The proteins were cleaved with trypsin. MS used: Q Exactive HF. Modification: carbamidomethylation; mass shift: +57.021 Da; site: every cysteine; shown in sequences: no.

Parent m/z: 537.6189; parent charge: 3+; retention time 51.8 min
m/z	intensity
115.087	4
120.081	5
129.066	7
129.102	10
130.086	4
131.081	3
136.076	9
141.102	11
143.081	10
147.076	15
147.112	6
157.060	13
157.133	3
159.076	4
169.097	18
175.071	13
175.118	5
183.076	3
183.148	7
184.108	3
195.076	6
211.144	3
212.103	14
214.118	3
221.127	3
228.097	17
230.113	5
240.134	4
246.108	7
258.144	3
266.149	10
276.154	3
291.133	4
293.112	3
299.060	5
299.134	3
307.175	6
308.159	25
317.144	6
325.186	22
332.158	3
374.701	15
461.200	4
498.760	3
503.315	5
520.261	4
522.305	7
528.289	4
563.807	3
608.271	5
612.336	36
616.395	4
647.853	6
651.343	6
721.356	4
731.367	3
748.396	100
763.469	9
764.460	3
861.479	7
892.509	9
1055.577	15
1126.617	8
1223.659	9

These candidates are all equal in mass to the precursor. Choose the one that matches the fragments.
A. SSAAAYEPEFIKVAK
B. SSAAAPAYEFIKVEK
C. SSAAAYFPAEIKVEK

Option B. b and y ions matched to peaks: 7 for A, 16 for B and 10 for C.

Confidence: near certain, 99%
Assigned peaks:
120.081,immonium F
129.102,y1-H2O
130.086,y1-NH3
136.076,immonium Y
147.076,a2
147.112,y1
157.060,b2-H2O
175.071,b2
212.103,int. SAA-H2O
214.118,int. AAA
228.097,b3-H2O
230.113,int. SAA
240.134,int. AAP
246.108,b3
258.144,y2-H2O
276.154,y2
299.134,b4-H2O
317.144,b4
332.158,int. PAY
461.200,int. PAYE
503.315,y4
528.289,y8 2+
563.807,y9 2+
608.271,int. PAYEF
612.336,y10 2+
616.395,y5
647.853,y11 2+
721.356,int. PAYEFI
763.469,y6
892.509,y7
1055.577,y8
1126.617,y9
1223.659,y10